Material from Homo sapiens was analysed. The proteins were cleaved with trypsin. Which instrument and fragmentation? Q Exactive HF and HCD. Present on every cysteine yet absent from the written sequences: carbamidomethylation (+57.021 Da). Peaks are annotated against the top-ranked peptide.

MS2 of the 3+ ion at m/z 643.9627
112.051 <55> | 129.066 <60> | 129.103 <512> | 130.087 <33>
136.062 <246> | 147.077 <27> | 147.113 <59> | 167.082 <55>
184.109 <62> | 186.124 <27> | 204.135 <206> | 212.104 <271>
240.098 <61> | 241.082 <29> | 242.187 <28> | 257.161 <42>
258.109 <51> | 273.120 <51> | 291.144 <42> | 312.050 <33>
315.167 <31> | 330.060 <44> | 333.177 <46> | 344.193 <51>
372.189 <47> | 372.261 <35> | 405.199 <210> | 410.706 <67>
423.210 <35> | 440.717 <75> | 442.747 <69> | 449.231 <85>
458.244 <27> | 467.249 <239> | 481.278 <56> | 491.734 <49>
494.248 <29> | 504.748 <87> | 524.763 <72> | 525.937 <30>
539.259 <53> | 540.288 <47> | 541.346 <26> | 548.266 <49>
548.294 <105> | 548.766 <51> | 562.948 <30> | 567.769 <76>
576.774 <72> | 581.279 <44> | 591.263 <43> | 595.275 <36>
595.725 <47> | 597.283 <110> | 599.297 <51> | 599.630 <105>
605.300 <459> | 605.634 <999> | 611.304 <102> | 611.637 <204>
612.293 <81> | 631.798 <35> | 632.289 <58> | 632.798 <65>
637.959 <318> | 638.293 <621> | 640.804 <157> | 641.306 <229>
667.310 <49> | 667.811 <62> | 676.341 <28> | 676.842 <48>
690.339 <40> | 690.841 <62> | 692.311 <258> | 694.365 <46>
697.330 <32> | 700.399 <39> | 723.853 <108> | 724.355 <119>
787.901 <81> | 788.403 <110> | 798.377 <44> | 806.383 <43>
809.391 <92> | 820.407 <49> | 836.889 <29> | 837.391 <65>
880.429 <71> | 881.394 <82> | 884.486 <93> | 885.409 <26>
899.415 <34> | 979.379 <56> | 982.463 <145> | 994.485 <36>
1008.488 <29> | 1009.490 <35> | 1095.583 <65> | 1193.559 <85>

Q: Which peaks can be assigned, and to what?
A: y1 147.113, y2 204.135, y3 333.177, y5 591.263, y6 692.311, y7 820.407, y7²⁺ 410.706, y8²⁺ 467.249, y9²⁺ 524.763, y11²⁺ 632.798, y14²⁺ 836.889, b2 258.109, y1-H2O 129.103, y1-NH3 130.087, y2-H2O 186.124, y3-H2O 315.167, y8-H2O²⁺ 458.244, y12-H3PO4²⁺ 667.310, y13-H3PO4²⁺ 723.853, y14-H3PO4²⁺ 787.901, b2-H2O 240.098, b2-NH3 241.082, b4-H2O 481.278, b8-H3PO4 899.415, b8-H2O 979.379, p-H3PO4³⁺ 611.304, p-H2O³⁺ 637.959, p-NH3³⁺ 638.293, p-H3PO4³⁺ M+1 611.637, y12-H3PO4²⁺ M+1 667.811, y13-H3PO4²⁺ M+1 724.355, y14-H3PO4²⁺ M+1 788.403

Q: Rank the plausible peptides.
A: EQKLS[+79.9663]TDDLKTEEEGK (confidence 95%)

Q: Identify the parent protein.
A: Sodium channel regulatory subunit beta-2 (SCN2B, O60939), residues 188 to 203.

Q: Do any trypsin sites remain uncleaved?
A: Missed cleavage count: 2; located after K3 and K10.

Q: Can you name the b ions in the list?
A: b2.